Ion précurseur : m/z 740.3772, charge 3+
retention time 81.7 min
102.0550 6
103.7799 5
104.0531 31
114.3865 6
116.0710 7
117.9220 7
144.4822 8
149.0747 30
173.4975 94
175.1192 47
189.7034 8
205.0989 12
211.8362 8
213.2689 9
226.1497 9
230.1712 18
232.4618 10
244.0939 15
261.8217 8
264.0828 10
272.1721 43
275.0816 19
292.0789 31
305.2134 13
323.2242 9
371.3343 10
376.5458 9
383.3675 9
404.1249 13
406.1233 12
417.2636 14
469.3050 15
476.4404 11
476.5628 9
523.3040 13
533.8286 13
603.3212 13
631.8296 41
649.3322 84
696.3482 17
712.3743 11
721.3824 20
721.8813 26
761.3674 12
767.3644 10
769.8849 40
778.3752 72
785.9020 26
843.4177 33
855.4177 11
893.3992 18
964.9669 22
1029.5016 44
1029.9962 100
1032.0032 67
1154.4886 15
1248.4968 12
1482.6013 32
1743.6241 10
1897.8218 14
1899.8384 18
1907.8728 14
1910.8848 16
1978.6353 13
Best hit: [+304.2071]-K[+304.2071]AEEMEDEPFTER
Probability correct: 0.99
Molecular formula: C83[13C]14H153N19[15N]4O33S | Calculated monoisotopic mass: 2218.1073 Da | Precursor mass error: +1.1 ppm | Source protein: Thyroid hormone receptor-associated protein 3 (Thrap3, Q569Z6) | Residues: 481-493 | Species: Mus musculus
Fragment assignments: immonium E 102.0550 | immonium M 104.0531 | y(1) 175.1192 | tag ion 305.2134 | b(3)++ 469.3050 | b(4)++ 533.8286 | y(5) 649.3322 | b(7)-H2O++ 712.3743 | b(7)++ 721.3824 | b(7)++ isotope 721.8813 | y(6) 778.3752 | b(8)++ 785.9020 | y(7) 893.3992 | y(12) 1482.6013

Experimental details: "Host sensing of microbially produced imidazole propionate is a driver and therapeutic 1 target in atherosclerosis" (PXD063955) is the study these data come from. Source species: Mus musculus. The protease here was trypsin. Data were collected with HCD fragmentation on Orbitrap Fusion.